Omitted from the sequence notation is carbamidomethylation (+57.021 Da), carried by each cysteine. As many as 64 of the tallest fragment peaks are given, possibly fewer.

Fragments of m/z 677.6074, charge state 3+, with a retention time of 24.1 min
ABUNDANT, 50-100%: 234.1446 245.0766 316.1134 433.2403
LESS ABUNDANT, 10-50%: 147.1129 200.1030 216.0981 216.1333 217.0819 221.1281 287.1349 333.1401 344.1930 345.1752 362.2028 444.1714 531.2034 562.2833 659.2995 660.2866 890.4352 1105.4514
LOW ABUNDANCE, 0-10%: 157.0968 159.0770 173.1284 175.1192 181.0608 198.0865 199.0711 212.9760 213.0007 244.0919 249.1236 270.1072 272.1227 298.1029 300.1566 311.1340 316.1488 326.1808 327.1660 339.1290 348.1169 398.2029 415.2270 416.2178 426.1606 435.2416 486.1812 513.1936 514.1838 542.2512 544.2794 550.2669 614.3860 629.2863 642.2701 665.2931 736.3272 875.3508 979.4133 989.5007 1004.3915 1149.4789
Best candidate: VGDASLDCSM(+15.99)NEADDCKK
Probability correct: 90%
Mods: oxidation on M10 | Elemental formula: C77H127N23O35S3 | Calculated monoisotopic mass: 2029.8027 Da | Precursor mass error: -1.1 ppm | Backbone bonds with an ion: 8 of 17 | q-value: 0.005 | Protein: Uncharacterized protein (DPMN_091589, A0A9D4R041) | Location: 198-215
Explained peaks: y1 (147.11) | y6 (736.33) | y3 (435.24) | b3 (272.12) | y8 (979.41) | y4 (550.27) | y5 (665.29) | b2 (157.10) | y10-CH4SO (1149.48)

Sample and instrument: Origin (species): Dreissena polymorpha. The proteins underwent trypsin digestion. What were the spectra measured on? Q Exactive.